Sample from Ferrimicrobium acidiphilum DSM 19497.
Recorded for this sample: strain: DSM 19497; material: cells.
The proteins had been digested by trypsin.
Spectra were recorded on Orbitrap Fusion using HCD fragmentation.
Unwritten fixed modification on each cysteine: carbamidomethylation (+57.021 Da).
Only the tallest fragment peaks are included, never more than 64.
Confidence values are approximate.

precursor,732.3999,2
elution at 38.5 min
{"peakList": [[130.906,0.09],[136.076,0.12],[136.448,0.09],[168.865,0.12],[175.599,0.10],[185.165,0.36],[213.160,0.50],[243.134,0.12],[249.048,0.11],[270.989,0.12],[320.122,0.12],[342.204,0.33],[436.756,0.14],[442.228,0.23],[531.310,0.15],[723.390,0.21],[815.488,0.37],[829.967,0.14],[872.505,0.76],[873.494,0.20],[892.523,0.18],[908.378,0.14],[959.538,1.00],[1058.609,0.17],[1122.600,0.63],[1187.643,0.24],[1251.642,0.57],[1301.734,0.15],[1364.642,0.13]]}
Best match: VLEYSGPM[Oxidation]LGLLR (90%)
Chemical formula: C66H110N16O19S
Calculated mass: 1462.7854 Da
Mass error: -0.1 ppm
Matched intensity: 73%
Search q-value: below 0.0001
Source protein: Formate hydrogenlyase subunit 4 (hycD2, A0A0D8FTU0)
Location: 214-226
Observed mass: 1462.785 Da
Residues the ladder does not order: V1-L2, P7-R13
Annotated peaks:
  136.076 imm Y
  185.165 a2
  213.160 b2
  243.134 int. LE
  342.204 b3
  436.756 y8++
  723.390 p-H2O++
  815.488 y7
  872.505 y8
  959.538 y9
  1058.609 y10-CH4SO
  1122.600 y10
  1187.643 y11-CH4SO
  1251.642 y11